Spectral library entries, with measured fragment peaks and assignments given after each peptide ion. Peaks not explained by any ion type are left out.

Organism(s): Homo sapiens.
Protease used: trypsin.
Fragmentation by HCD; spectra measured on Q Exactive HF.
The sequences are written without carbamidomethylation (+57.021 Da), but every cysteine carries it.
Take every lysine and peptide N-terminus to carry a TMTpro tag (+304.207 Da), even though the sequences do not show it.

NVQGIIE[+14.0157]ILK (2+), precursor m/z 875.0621
257.149	7	int. IE[+14.0157]
305.215	62	whole tag
391.263	9	a1
419.258	78	b1
451.321	100	y1
490.332	28	a2
518.327	48	b2
564.405	64	y2
618.387	8	a3
646.386	54	b3
677.490	32	y3
703.407	61	b4
788.497	30	a5
816.492	87	b5
820.549	40	y4
929.576	64	b6
933.633	42	y5
1046.718	6	y6
1055.609	5	b7-NH3
1072.635	64	b7
1103.740	23	y7
1185.718	35	b8
1214.775	6	y8-NH3
1298.804	16	b9
Certainty: 0.90

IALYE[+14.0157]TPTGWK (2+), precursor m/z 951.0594
305.215	44	whole tag
390.304	37	a1
418.299	93	b1
451.321	76	y1
489.336	67	b2
574.426	9	a3
602.421	62	b3
637.401	16	y2
694.422	26	y3
737.490	7	a4
765.485	43	b4
795.469	6	y4
880.548	4	a5
892.523	100	y5
908.544	42	b5
942.052	4	precursor-H2O 2+
981.597	4	a6
991.578	7	b6-H2O
993.571	27	y6
1009.590	31	b6
1136.630	10	y7
1299.691	15	y8
1412.773	4	y9
1483.815	8	y10
Certainty: 0.90

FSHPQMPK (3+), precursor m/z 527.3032
101.072	3	immonium Q
104.053	3	immonium M
110.072	37	immonium H
120.081	3	immonium F
198.124	14	int. PQ-CO
225.099	2	int. SH
226.119	71	int. PQ
274.690	8	y2 2+
305.215	18	whole tag
329.686	4	b3-H2O 2+
338.691	14	b3 2+
357.160	9	int. PQM
395.731	11	y4-NH3 2+
424.288	5	a1
451.247	16	b5 2+
451.321	33	y1
452.284	25	b1
511.322	4	a2
539.316	40	b2
548.374	100	y2
648.380	28	a3
658.365	10	b3-H2O
661.403	2	y3-H2O
676.375	41	b3
679.415	19	y3
790.446	6	y4-NH3
901.484	4	b5
904.527	7	y5
Certainty: 0.99